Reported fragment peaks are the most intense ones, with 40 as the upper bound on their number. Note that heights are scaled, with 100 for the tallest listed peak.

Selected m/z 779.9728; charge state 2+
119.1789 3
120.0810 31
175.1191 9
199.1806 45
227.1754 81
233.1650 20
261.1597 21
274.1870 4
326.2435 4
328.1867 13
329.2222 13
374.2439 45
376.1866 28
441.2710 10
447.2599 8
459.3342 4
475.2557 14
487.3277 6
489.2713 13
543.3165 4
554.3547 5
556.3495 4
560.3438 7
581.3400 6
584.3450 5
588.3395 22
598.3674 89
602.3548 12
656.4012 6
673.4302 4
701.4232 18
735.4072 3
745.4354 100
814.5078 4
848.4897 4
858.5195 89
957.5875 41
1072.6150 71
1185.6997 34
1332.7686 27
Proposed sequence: ILFLDVLFPLNVR [almost certain, 99%]
Modifications: none; Cleavages seen: 9 of 12; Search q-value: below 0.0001; Protein match: UDP-glucose:glycoprotein glucosyltransferase (Uggt, Q09332); Protein's organism: Drosophila melanogaster; Neutral mass: 1557.931 Da; Order not fixed by the main ion series: P9-N11
Labelled peaks: 745.4354 = y6, 598.3674 = y5, 858.5195 = y7, 227.1754 = b2, 1072.6150 = y9, 374.2439 = b3, 199.1806 = a2, 957.5875 = y8, 1185.6997 = y10, 120.0810 = Imm-F, 376.1866 = int(FLD), 1332.7686 = y11, 261.1597 = int(LF), 233.1650 = int(LF-CO), 701.4232 = b6, 475.2557 = int(FLDV), 328.1867 = int(LDV), 489.2713 = int(LFLD), 602.3548 = b5, 441.2710 = int(LDVL), 175.1191 = y1, 581.3400 = y5-NH3, 487.3277 = b4, 584.3450 = b5-H2O, 459.3342 = a4, 673.4302 = a6, 274.1870 = y2, 814.5078 = b7

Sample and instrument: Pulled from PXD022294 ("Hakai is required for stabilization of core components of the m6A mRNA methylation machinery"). Taxon: Drosophila melanogaster. Experimental condition: strain: S2R+; material: cells; genotype: control knockdown (lacZ dsRNA). Protein cleavage by trypsin. The peptide ions were fragmented by HCD; the mass spectrometer was Q Exactive Plus.